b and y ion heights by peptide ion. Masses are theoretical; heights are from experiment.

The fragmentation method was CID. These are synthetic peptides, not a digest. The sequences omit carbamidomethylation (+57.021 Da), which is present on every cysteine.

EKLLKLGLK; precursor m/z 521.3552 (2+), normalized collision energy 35
258.145	12	b_2
260.197	5	y_2
317.218	17	y_3
336.244	4	y_6 2+
371.229	27	b_3
391.760	1	b_7 2+
392.786	10	y_7 2+
430.302	29	y_4
448.302	23	b_8 2+
456.834	80	y_8 2+
484.313	12	b_4
558.397	46	y_5
612.408	6	b_5
671.481	61	y_6
725.492	4	b_6
782.513	3	b_7
784.565	100	y_7
895.598	24	b_8
912.660	8	y_8

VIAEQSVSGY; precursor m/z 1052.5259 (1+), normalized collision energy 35
326.135	2	y_3
413.239	9	b_4
425.203	3	y_4
512.235	7	y_5
541.298	33	b_5
628.330	34	b_6
640.294	23	y_6
727.398	100	b_7
769.336	23	y_7
814.430	36	b_8
840.373	29	y_8
871.452	44	b_9

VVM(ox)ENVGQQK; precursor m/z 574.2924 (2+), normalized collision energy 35
199.144	8	b_2
275.171	8	y_2
346.180	15	b_3
403.230	6	y_3
460.251	46	y_4
475.222	100	b_4
524.758	19	y_9 2+
559.320	12	y_5
589.265	6	b_5
673.363	14	y_6
688.333	23	b_6
745.355	6	b_7
802.405	33	y_7
873.413	6	b_8
949.441	34	y_8
1001.472	7	b_9

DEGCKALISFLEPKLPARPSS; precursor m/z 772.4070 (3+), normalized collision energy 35
245.077	3	b_2
290.135	3	y_3
302.098	2	b_3
428.256	2	y_8 2+
444.218	2	b_8 2+
446.236	3	y_4
462.129	5	b_4
476.782	25	y_9 2+
487.734	2	b_9 2+
517.273	3	y_5
541.304	2	y_10 2+
561.268	3	b_10 2+
590.224	5	b_5
597.846	5	y_11 2+
614.326	100	y_6
617.810	4	b_11 2+
661.261	13	b_6
671.380	11	y_12 2+
682.332	3	b_12 2+
714.896	19	y_13 2+
727.410	43	y_7
730.858	6	b_13 2+
774.345	2	b_7
794.906	3	b_14 2+
827.980	39	y_15 2+
851.448	18	b_15 2+
855.505	10	y_8
863.499	76	y_16 2+
887.429	14	b_8
899.974	3	b_16 2+
927.546	37	y_17 2+
935.493	4	b_17 2+
952.557	86	y_9
974.461	6	b_9
1007.561	8	y_18 2+
1013.543	6	b_18 2+
1036.072	8	y_19 2+
1081.600	12	y_10
1105.586	2	b_20 2+
1121.530	12	b_10
1194.684	4	y_11
1234.614	4	b_11
1341.753	2	y_12
1363.656	19	b_12
1428.785	1	y_13

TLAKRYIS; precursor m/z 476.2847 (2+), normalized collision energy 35
215.139	36	b_2
219.134	2	y_2
286.176	7	b_3
333.700	3	y_5 2+
367.221	4	b_6 2+
369.219	74	y_6 2+
423.763	40	b_7 2+
425.761	26	y_7 2+
538.298	16	y_4
570.372	5	b_5
666.393	26	y_5
733.436	4	b_6
737.430	100	y_6
846.520	2	b_7

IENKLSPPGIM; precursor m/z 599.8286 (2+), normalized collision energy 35
243.134	5	b_2
357.177	2	b_3
417.217	6	y_4
440.250	6	b_8 2+
468.761	8	b_9 2+
478.765	3	y_9 2+
485.272	8	b_4
514.269	100	y_5
525.303	49	b_10 2+
543.287	3	y_10 2+
685.388	97	b_6
714.385	4	y_7
782.441	5	b_7
842.480	1	y_8
879.493	2	b_8
936.515	5	b_9
956.523	12	y_9
1049.599	8	b_10
1085.566	1	y_10

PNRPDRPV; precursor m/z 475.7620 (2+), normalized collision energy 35
212.103	6	b_2
215.139	19	y_2
368.204	100	b_3
370.214	13	y_6 2+
371.240	78	y_3
417.222	27	b_7 2+
427.236	68	y_7 2+
580.284	98	b_5
583.320	52	y_5
736.385	6	b_6

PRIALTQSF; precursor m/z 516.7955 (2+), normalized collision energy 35
166.086	18	y_1
253.118	45	y_2
254.161	12	b_2
326.711	3	b_6 2+
367.245	12	b_3
381.177	17	y_3
390.740	11	b_7 2+
434.256	100	b_8 2+
438.282	13	b_4
482.225	22	y_4
551.366	52	b_5
595.309	6	y_5
652.414	27	b_6
666.346	6	y_6
779.430	4	y_7
780.473	83	b_7
867.505	32	b_8

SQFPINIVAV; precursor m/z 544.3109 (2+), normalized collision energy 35
189.123	30	y_2
216.098	13	b_2
288.192	30	y_3
363.166	26	b_3
401.276	43	y_4
460.219	9	b_4
515.319	48	y_5
573.303	26	b_5
628.403	4	y_6
687.346	61	b_6
725.456	48	y_7
800.430	48	b_7
872.524	35	y_8
899.499	100	b_8
970.536	52	b_9

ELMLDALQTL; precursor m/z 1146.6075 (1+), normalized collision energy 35
602.285	5	b_5
660.356	8	y_6
673.323	33	b_6
773.440	6	y_7
786.407	84	b_7
904.481	11	y_8
914.465	69	b_8
1015.513	100	b_9
1017.565	8	y_9

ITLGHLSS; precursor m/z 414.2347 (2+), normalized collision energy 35
193.082	3	y_2
215.139	43	b_2
306.166	2	y_3
307.169	5	y_6 2+
357.693	4	y_7 2+
361.713	13	b_7 2+
443.225	1	y_4
500.246	19	y_5
522.303	3	b_5
613.330	100	y_6
635.388	5	b_6
714.378	23	y_7
722.420	10	b_7

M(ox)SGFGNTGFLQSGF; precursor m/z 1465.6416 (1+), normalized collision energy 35
551.282	5	y_5
610.229	2	b_6
698.351	8	y_6
711.277	14	b_7
755.372	14	y_7
768.298	5	b_8
856.420	52	y_8
915.367	22	b_9
970.463	6	y_9
1027.484	60	y_10
1028.451	48	b_10
1156.509	100	b_11
1174.553	28	y_11
1231.574	94	y_12
1243.541	47	b_12
1300.563	52	b_13
1318.606	11	y_13

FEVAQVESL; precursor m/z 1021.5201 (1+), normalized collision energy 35
348.177	3	y_3
376.187	22	b_3
447.224	16	b_4
575.304	54	y_5
646.341	26	y_6
674.351	99	b_6
745.409	15	y_7
803.393	100	b_7
874.452	3	y_8
890.425	91	b_8